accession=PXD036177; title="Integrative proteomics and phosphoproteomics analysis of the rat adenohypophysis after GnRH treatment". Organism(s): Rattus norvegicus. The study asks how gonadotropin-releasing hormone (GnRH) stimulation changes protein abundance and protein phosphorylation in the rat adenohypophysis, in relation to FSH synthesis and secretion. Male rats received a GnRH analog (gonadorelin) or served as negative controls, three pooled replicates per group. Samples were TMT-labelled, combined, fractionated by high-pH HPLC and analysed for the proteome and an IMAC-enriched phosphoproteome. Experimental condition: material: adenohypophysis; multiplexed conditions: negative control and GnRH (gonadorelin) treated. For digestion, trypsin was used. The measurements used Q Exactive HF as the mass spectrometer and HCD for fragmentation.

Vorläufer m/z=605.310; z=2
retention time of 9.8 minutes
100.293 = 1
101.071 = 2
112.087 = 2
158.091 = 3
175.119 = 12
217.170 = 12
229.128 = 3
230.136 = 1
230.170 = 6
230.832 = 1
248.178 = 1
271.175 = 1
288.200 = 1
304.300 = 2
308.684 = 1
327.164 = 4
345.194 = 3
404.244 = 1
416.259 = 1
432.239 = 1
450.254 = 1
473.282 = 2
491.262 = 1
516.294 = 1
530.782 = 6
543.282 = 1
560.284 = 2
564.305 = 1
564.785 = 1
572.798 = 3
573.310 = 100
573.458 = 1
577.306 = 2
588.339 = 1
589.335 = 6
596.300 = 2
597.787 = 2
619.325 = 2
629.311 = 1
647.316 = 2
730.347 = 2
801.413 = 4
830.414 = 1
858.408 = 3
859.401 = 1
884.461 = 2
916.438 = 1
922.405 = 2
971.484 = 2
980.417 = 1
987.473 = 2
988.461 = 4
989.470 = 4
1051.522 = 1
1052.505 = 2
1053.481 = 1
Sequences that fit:
* (tmt)-DQSSM(ox)QLR - 0.90
Calculated monoisotopic mass: 1208.6022 Da; Backbone bonds with an ion: 6 of 7; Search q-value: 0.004; Observed mass: 1208.605 Da; Stretches of unproven order: Q2-S3
Peaks accounted for: 175.119 y1 | 230.170 tag ion | 801.413 y7-CH4SO | 858.408 b6-CH4SO | 158.091 y1-NH3 | 345.194 b1 | 560.284 b3 | 730.347 b5-CH4SO | 101.071 Imm-Q | 596.300 p-H2O^2 | 647.316 b4 | 619.325 a4 | 112.087 Imm-R-NH3 | 922.405 b6 | 416.259 y3 | 629.311 b4-H2O | 271.175 y2-NH3 | 288.200 y2